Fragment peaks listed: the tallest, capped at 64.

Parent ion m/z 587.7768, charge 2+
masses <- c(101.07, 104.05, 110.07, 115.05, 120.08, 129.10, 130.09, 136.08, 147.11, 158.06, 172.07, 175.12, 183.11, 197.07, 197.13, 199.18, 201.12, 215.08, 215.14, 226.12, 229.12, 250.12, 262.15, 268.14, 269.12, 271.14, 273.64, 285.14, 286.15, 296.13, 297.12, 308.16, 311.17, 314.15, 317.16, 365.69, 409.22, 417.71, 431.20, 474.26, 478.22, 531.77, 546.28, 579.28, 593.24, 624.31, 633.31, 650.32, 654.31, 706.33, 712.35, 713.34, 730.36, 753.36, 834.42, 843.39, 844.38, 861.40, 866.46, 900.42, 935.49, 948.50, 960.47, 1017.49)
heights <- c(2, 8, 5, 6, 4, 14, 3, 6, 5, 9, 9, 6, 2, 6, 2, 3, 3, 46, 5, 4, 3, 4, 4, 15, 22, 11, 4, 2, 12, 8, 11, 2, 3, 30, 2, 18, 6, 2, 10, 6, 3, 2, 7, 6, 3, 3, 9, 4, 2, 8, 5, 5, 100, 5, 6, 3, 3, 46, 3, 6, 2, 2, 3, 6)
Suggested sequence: [+43.0058]-NGVMPSHFSR
Confidence: near certain, 99%
Modified residues: carbamylation on the N-terminus | Calculated mass: 1173.5349 Da | Matched intensity: 66% | Protein match: Small ribosomal subunit protein eS19 (RPS19, P39019) | Position in protein: 85-94 | Protein's organism: Homo sapiens | Observed mass: 1173.539 Da | Order not shown by the fragments: F8-S9
Fragment ions: y1 175.12 | y3 409.22 | y4 546.28 | y5 633.31 | y5(2+) 317.16 | y6 730.36 | y6(2+) 365.69 | y7 861.40 | y7(2+) 431.20 | y8 960.47 | y9 1017.49 | b1 158.06 | b2 215.08 | b3 314.15 | y5-18(2+) 308.16 | y6-18 712.35 | y6-17 713.34 | y7-18 843.39 | y7-17 844.38 | b2-18 197.07 | b3-18 296.13 | b3-17 297.12 | a3 286.15 | int HF 285.14 | Imm-M 104.05 | Imm-H 110.07 | Imm-F 120.08

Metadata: The origin of the sample is Homo sapiens. Sample conditions: material: cell line; strain: SNU119. Proteins were cut into peptides with trypsin. Which fragmentation method? HCD.